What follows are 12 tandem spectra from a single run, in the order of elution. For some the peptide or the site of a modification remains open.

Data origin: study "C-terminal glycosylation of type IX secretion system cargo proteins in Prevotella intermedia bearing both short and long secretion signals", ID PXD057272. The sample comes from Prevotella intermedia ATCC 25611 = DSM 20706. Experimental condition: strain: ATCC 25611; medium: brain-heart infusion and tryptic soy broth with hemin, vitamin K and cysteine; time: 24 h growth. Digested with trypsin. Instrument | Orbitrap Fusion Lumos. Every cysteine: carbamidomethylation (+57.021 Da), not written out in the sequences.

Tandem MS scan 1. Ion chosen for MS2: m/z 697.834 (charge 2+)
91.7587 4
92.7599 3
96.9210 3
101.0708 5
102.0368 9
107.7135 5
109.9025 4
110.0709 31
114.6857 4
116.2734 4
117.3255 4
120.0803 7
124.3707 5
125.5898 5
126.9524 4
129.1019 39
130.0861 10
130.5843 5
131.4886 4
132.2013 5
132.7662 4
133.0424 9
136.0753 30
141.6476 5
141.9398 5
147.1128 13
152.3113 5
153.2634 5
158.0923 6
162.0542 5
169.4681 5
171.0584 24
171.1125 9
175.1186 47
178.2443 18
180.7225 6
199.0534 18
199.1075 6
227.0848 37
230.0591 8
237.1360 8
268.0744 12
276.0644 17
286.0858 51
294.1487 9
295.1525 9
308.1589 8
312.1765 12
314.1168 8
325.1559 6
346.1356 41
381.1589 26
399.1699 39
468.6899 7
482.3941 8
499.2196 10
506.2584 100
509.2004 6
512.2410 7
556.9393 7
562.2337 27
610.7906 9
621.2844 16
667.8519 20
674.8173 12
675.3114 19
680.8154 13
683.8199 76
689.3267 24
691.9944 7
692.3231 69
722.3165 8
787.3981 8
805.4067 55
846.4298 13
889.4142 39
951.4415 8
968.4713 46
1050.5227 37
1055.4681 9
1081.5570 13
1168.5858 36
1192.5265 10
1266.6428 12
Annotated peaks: nothing assigned
Best match: no reliable match

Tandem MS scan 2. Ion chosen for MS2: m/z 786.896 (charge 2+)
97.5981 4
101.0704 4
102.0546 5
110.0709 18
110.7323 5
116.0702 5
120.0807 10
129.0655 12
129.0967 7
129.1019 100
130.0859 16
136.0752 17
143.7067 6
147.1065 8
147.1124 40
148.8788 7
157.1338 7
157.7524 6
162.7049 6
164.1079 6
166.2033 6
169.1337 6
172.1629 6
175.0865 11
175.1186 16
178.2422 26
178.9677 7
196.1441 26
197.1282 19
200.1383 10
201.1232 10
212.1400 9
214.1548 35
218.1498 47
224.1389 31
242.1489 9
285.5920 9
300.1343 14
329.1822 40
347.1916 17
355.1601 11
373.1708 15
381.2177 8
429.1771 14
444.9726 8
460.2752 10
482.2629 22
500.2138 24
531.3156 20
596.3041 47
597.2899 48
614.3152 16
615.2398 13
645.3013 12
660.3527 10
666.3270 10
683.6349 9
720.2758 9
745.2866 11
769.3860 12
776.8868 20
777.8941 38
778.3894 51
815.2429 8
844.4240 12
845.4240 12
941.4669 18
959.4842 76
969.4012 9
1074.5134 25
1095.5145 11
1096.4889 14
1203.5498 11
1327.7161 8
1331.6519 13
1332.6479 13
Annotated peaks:
ion	m/z
a1	101.0704
immonium E	102.0546
y1-H2O	129.1019
y1-NH3	130.0859
y1	147.1124
y2-H2O	200.1383
y2-NH3	201.1232
a2	214.1548
y2	218.1498
b2-H2O	224.1389
b2	242.1489
int. PW[Oxidation]	300.1343
y3-H2O	329.1822
y3	347.1916
int. KED-H2O	355.1601
int. KED	373.1708
int. PW[Oxidation]E	429.1771
y4	460.2752
b4-NH3	482.2629
int. PW[Oxidation]EA	500.2138
y5	531.3156
b5-H2O	596.3041
b5-NH3	597.2899
b5	614.3152
y6	660.3527
y11^2	666.3270
precursor-H2O^2	777.8941
precursor-NH3^2	778.3894
y7-H2O	844.4240
y7-H2O 13C	845.4240
y8-H2O	941.4669
y8	959.4842
y9	1074.5134
b9-H2O	1095.5145
b9-NH3	1096.4889
y10	1203.5498
y11	1331.6519
y11 13C	1332.6479
Best match: QLKEDPW[Oxidation]EAIEAK
Estimated probability: 0.70
Could also be: QLKEDP[Oxidation]WEAIEAK, probability 0.05; something else, probability 0.25
The fragments leave the site open.

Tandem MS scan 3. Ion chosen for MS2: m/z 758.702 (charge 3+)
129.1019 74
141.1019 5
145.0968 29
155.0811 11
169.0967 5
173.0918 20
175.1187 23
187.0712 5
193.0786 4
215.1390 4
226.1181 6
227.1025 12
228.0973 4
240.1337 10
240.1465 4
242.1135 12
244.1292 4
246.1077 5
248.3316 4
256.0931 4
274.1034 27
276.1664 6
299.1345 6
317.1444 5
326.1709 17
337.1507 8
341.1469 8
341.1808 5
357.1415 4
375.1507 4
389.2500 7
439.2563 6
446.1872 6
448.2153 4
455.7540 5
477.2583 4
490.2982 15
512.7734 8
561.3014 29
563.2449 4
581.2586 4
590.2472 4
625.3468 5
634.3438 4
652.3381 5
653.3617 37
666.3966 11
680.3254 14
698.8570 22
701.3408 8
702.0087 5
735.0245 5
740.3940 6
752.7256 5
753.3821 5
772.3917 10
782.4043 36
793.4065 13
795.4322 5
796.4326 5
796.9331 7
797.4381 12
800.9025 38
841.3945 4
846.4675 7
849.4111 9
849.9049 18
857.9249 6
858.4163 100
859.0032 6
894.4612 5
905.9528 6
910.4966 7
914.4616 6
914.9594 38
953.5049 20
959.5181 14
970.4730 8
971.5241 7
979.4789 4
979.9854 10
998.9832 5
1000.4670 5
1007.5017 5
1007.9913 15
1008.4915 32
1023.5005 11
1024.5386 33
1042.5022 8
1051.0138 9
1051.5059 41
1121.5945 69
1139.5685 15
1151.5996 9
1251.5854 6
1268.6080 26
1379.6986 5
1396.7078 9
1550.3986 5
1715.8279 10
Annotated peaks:
ion	m/z
a2	145.0968
b2-H2O	155.0811
b2	173.0918
y1	175.1187
int. TSG-H2O	228.0973
b3-H2O	242.1135
int. TSG	246.1077
int. SGE-H2O	256.0931
int. SGE	274.1034
b4-H2O	299.1345
b4	317.1444
int. TSGE	375.1507
b5	446.1872
y5	666.3966
y18^3	701.3408
y19^3	735.0245
y6	795.4322
y6 13C	796.4326
y14-H2O^2	849.4111
y14-NH3^2	849.9049
y14^2	858.4163
y15-H2O^2	905.9528
y15^2	914.9594
y16-H2O^2	970.4730
y16^2	979.4789
y17-H2O^2	998.9832
y17^2	1007.9913
y17^2 13C	1008.4915
y18-H2O^2	1042.5022
y18^2	1051.5059
y14	1715.8279
Best match: ATSGEISGYNE[Methyl]NNKEYKISR
Estimated probability: 0.35
Could also be: something else, probability 0.65

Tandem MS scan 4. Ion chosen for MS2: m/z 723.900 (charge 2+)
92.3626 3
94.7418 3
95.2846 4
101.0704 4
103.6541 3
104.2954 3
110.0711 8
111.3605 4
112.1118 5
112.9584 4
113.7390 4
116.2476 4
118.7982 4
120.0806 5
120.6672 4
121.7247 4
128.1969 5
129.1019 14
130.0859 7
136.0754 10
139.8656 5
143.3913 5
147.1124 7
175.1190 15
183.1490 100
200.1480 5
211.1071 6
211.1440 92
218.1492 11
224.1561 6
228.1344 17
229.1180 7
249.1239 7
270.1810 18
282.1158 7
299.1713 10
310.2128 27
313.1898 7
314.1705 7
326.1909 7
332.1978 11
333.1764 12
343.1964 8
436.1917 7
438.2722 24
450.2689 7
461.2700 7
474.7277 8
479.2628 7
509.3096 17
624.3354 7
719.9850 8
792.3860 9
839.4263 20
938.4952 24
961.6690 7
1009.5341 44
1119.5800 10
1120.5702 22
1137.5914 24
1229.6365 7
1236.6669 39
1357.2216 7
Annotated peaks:
ion	m/z
immonium Q	101.0704
y1-H2O	129.1019
y1-NH3	130.0859
immonium Y	136.0754
y1	147.1124
a2	183.1490
b2	211.1440
y2	218.1492
int. VQ	228.1344
int. VQA	299.1713
b3	310.2128
y3	333.1764
b4	438.2722
y4	461.2700
b5	509.3096
y5	624.3354
y7	839.4263
y8	938.4952
y9	1009.5341
y10-H2O	1119.5800
y10-NH3	1120.5702
y10	1137.5914
y11	1236.6669
Best match: [Delta:H(2)C(2)]-AIVQAVTNYKDAK
Estimated probability: 0.85
Could also be: something else, probability 0.15
Share of listed intensity explained: 68%
Cleavages seen: 10 of 12
Species: Prevotella intermedia
Residues whose order the peaks leave open: A1-I2, T7-N8

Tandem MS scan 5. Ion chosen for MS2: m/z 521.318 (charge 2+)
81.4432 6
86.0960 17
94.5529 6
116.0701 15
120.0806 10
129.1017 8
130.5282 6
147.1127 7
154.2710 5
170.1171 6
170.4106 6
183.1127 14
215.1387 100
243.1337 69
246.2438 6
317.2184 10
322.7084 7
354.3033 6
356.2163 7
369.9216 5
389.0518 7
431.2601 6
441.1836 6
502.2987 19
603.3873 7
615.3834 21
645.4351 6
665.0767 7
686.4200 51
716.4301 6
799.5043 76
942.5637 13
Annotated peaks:
ion	m/z
immonium L/I	86.0960
y1-H2O	129.1017
y1	147.1127
a2	215.1387
b2	243.1337
y3	317.2184
b3	356.2163
y4	431.2601
y5	502.2987
y6	615.3834
y7	686.4200
y8	799.5043
y9	942.5637
Best match: VE[Methyl]LALANGLK
Estimated probability: 0.90
Could also be: none in contention
Share of listed intensity explained: 75%
Cleavages seen: 8 of 9
Species: Prevotella intermedia
Residues whose order the peaks leave open: G8-L9

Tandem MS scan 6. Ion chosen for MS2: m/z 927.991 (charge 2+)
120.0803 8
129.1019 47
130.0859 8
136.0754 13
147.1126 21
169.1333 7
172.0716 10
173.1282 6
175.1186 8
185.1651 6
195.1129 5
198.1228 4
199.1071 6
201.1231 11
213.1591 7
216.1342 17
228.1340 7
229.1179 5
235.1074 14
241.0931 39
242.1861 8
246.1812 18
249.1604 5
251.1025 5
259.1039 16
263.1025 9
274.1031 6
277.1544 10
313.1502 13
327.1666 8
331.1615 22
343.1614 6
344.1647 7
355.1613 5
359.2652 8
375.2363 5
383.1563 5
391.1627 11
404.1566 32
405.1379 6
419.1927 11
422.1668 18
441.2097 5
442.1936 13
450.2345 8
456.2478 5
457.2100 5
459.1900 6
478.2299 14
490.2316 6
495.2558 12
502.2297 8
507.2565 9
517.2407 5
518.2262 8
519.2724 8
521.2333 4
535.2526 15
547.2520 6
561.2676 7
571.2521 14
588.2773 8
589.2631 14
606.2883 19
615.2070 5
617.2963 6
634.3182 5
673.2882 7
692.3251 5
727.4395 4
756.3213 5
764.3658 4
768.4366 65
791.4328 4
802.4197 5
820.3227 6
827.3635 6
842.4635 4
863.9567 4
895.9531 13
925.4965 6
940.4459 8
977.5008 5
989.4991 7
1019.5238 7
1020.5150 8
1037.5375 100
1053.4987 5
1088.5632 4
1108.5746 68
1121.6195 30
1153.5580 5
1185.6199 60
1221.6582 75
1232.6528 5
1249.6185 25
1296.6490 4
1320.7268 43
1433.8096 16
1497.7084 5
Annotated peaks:
ion	m/z
immonium Y	136.0754
b2	172.0716
int. TV-CO	173.1282
y1	175.1186
int. IV-CO	185.1651
int. TV	201.1231
int. IV	213.1591
b3-H2O	241.0931
int. YI-CO	249.1604
int. SY	251.1025
b3	259.1039
int. YI	277.1544
y3	375.2363
b4-H2O	404.1566
b4-NH3	405.1379
b4	422.1668
int. HE[Methyl]LT	495.2558
a5	507.2565
b5-H2O	517.2407
b5-NH3	518.2262
y9^2	519.2724
b5	535.2526
b6-NH3	617.2963
b6	634.3182
y6	768.4366
y15^2	842.4635
y9-H2O	1019.5238
y9-NH3	1020.5150
y9	1037.5375
y10	1108.5746
y11	1221.6582
y12	1320.7268
y13	1433.8096
Best match: NGSYIVIAPGDHE[Methyl]LTVR
Estimated probability: 0.85
Could also be: something else, probability 0.15
Share of listed intensity explained: 49%
Cleavages seen: 10 of 16
Species: Prevotella intermedia
Residues whose order the peaks leave open: N1-G2, P9-D11, H12-L14, T15-V16

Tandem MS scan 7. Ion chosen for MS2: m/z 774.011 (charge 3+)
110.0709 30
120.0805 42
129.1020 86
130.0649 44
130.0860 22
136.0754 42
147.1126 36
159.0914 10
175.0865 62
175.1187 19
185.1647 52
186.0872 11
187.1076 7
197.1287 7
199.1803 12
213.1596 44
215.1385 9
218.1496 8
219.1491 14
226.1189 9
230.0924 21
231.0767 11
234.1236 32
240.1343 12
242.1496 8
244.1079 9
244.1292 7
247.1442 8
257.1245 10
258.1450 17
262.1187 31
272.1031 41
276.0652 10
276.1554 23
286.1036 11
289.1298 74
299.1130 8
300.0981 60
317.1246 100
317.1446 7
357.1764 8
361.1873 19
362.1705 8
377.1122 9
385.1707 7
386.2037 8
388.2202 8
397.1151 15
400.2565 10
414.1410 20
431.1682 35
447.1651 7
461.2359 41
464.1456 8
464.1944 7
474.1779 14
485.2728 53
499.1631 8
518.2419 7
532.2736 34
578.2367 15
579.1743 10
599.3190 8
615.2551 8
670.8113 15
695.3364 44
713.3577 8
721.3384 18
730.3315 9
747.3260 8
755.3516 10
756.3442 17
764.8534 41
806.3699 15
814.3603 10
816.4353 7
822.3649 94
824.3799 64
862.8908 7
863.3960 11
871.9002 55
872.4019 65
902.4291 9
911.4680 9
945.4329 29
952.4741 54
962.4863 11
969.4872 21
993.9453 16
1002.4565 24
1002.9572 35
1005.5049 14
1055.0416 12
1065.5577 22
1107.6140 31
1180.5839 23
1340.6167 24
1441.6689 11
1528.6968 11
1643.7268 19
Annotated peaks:
ion	m/z
immonium F	120.0805
y1-H2O	129.1020
y1-NH3	130.0860
immonium Y	136.0754
y1	147.1126
immonium W	159.0914
int. GQ	186.0872
int. FV-CO	219.1491
int. NF-CO	234.1236
int. FV	247.1442
int. AGQ	257.1245
y2-H2O	258.1450
int. NF	262.1187
int. CD	276.0652
y2	276.1554
a2	289.1298
b2-H2O	299.1130
b2-NH3	300.0981
b2	317.1246
int. NFV	361.1873
int. FVD	362.1705
int. TCD	377.1122
y3-H2O	386.2037
b3-NH3	414.1410
b3	431.1682
y4	461.2359
int. DSTC	464.1456
int. W[Oxidation]NF	464.1944
y5	532.2736
b4	578.2367
y11^2	670.8113
y6	695.3364
y12^2	721.3384
y13-NH3^2	756.3442
y13^2	764.8534
y7-H2O	806.3699
y14^2	822.3649
y7	824.3799
y15-H2O^2	862.8908
y15-H2O^2 13C	863.3960
y15^2	871.9002
y15^2 13C	872.4019
y16^2	945.4329
y8	952.4741
y17-NH3^2	993.9453
y17^2	1002.4565
y17^2 13C	1002.9572
y9	1065.5577
y10	1180.5839
y11	1340.6167
y12	1441.6689
y13	1528.6968
y14	1643.7268
Best match: NW[Oxidation]NFVDSTCDLKEYAGQEK
Estimated probability: 0.75
Could also be: something else, probability 0.25

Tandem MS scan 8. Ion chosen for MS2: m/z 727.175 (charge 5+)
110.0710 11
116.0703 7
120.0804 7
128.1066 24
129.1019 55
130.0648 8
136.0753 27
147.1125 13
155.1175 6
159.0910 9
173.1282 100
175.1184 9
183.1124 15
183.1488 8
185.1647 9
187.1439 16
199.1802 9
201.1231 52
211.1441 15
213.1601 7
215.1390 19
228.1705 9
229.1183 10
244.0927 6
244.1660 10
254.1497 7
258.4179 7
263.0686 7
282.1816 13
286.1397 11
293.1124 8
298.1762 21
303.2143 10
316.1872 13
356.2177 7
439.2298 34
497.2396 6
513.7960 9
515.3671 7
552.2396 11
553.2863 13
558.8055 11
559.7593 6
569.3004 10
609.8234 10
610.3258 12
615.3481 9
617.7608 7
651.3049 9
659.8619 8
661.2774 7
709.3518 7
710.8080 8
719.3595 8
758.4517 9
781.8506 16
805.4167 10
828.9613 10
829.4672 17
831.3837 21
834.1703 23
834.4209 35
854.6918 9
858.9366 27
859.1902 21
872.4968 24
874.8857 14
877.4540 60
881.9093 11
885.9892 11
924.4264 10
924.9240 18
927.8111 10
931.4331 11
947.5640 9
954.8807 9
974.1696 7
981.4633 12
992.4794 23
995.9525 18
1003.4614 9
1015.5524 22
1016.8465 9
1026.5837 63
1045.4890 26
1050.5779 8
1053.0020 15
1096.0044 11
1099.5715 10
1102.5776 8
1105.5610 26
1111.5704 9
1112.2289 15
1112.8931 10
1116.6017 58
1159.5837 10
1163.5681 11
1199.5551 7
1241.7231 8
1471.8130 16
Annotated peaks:
ion	m/z
immonium H	110.0710
y1-H2O	129.1019
y1	147.1125
immonium W	159.0910
a2	173.1282
b2-H2O	183.1124
b2	201.1231
b3-H2O	282.1816
int. VGE	286.1397
y2	303.2143
int. IEL	356.2177
y4	515.3671
y9^2	558.8055
y10^2	615.3481
y6	758.4517
y7	872.4968
y14^2	885.9892
y23^3	927.8111
b17^2	931.4331
y8	1015.5524
y9-NH3	1099.5715
y28^3	1111.5704
y9	1116.6017
y12	1471.8130
Best match: VTVGEVEHPM[Oxidation]TEAHSIQWIELITE[Methyl]NNEVLRK
Estimated probability: 0.30
Could also be: something else, probability 0.70

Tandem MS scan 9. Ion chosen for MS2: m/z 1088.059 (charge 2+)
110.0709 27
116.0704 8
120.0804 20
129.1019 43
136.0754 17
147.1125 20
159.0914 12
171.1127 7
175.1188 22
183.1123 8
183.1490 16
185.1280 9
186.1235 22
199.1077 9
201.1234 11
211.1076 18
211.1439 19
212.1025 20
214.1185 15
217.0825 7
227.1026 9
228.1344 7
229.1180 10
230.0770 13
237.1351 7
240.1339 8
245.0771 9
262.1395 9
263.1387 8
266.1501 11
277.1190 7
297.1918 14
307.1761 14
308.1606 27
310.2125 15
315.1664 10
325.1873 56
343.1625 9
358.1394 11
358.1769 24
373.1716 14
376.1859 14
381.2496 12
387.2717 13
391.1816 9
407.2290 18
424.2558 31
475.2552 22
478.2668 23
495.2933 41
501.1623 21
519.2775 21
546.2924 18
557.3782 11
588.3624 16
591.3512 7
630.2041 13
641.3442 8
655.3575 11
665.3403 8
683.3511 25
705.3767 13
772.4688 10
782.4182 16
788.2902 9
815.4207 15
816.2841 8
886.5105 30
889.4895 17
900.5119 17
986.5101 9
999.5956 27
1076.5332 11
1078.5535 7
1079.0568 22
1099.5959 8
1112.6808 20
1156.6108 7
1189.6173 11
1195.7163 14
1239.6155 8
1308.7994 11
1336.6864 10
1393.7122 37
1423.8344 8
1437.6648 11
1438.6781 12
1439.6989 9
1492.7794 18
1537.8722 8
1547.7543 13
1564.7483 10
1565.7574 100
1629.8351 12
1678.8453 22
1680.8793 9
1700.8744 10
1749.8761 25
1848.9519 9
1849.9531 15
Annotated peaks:
ion	m/z
immonium H	110.0709
immonium F	120.0804
y1-H2O	129.1019
y1	147.1125
immonium W	159.0914
a2	201.1234
b2-H2O	211.1076
b2	229.1180
y2	262.1395
int. QSV	315.1664
b3-H2O	358.1769
y3-H2O	373.1716
b3	376.1859
y3	391.1816
b4	475.2552
y4	519.2775
b5	546.2924
a6	655.3575
b6-H2O	665.3403
b6	683.3511
y6	705.3767
b7	782.4182
y14^2	815.4207
b9	986.5101
y9	1076.5332
precursor-H2O^2	1079.0568
b10	1099.5959
b11	1156.6108
y10	1189.6173
y11	1336.6864
y12	1393.7122
y13	1492.7794
y14	1629.8351
y15	1700.8744
Best match: [Acetyl]-VSFVAHVGFLGWQSVKEDK
Estimated probability: 0.80
Could also be: something else, probability 0.20

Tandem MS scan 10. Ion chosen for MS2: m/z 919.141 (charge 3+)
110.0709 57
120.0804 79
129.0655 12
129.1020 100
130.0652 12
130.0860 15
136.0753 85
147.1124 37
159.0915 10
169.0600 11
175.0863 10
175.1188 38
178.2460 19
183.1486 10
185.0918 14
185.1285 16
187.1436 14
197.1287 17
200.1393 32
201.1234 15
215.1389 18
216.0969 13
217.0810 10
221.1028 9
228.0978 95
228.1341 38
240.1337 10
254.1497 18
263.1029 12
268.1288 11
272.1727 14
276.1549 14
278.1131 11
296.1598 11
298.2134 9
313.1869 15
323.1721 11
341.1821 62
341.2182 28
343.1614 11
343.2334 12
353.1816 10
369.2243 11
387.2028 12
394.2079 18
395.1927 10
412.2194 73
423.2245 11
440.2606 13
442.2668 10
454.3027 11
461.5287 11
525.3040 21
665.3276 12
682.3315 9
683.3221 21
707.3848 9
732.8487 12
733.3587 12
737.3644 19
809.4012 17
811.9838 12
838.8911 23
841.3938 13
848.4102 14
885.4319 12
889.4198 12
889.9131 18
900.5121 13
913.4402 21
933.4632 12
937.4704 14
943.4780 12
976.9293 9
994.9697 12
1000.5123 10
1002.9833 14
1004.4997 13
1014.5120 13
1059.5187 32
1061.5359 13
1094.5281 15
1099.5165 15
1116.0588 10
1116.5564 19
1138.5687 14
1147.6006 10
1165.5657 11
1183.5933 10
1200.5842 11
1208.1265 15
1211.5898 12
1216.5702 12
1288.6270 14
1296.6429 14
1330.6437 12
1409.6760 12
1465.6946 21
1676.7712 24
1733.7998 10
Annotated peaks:
ion	m/z
immonium H	110.0709
immonium F	120.0804
y1-H2O	129.1020
y1-NH3	130.0860
immonium Y	136.0753
y1	147.1124
int. IA	185.1285
int. IT-CO	187.1436
int. IT-H2O	197.1287
int. NI-CO	200.1393
int. IT	215.1389
b2	228.0978
int. NI	228.1341
y2	276.1549
int. IAI	298.2134
a3	313.1869
b3-H2O	323.1721
b3	341.1821
int. LLN	341.2182
b4-H2O	394.2079
b4-NH3	395.1927
b4	412.2194
y3	423.2245
int. LNIT	442.2668
int. ILLN	454.3027
b5	525.3040
y5	665.3276
y11^2	732.8487
y13^2	838.8911
y14^2	889.4198
y16^2	1002.9833
y17^2	1059.5187
y8	1099.5165
y18^2	1116.0588
y18^2 13C	1116.5564
y20^2	1208.1265
b22-NH3^2	1296.6429
y13	1676.7712
Best match: [Acetyl]-ANIAILLNITPDHLDRYDNQFEK
Estimated probability: 0.85
Could also be: something else, probability 0.15
Share of listed intensity explained: 57%
Cleavages seen: 14 of 22
Species: Prevotella intermedia
Residues whose order the peaks leave open: A1-N2, N8-I9, P11-D12, H13-D15, R16-D18, N19-Q20

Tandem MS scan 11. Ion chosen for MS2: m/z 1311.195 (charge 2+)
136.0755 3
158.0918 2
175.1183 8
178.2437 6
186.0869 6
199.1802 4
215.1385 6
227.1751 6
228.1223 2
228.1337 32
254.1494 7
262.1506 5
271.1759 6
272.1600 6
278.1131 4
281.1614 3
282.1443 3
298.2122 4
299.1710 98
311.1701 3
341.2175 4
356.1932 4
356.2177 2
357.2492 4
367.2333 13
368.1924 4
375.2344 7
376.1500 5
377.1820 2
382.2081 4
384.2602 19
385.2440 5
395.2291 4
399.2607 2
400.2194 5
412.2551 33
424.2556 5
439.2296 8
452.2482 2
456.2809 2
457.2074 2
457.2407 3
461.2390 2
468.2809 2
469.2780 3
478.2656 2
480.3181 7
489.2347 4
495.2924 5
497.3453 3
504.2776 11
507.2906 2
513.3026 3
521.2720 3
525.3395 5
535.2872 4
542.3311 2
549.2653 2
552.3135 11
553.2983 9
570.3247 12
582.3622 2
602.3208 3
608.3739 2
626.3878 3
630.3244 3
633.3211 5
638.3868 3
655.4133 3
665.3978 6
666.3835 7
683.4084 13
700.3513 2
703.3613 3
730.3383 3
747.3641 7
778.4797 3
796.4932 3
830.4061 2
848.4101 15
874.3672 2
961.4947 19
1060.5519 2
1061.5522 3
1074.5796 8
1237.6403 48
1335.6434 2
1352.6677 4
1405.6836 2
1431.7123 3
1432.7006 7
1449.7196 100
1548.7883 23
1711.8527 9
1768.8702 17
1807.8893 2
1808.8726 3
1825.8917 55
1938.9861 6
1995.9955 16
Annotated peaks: nothing assigned
Best match: unassigned

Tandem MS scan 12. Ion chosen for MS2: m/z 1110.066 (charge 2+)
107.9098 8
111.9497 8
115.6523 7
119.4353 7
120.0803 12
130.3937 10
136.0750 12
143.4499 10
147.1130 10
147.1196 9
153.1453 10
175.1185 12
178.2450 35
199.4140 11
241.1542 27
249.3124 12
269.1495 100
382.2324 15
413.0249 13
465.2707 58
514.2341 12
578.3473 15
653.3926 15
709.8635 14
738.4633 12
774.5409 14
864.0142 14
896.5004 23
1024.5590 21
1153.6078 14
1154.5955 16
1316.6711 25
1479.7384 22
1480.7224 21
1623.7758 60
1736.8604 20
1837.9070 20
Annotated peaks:
ion	m/z
immonium F	120.0803
immonium Y	136.0750
y1	175.1185
a2	241.1542
b2	269.1495
b3	382.2324
b4-H2O	465.2707
b5-H2O	578.3473
b6	653.3926
y8	896.5004
y9	1024.5590
y10	1153.6078
y11	1316.6711
y12	1479.7384
y14	1623.7758
y15	1736.8604
y16	1837.9070
Best match: [Delta:H(2)C(2)]-LEITLGSYYEQFGSGFILR
Estimated probability: 0.85
Could also be: something else, probability 0.15
Share of listed intensity explained: 65%
Cleavages seen: 11 of 18
Residues whose order the peaks leave open: L1-E2, F12-L18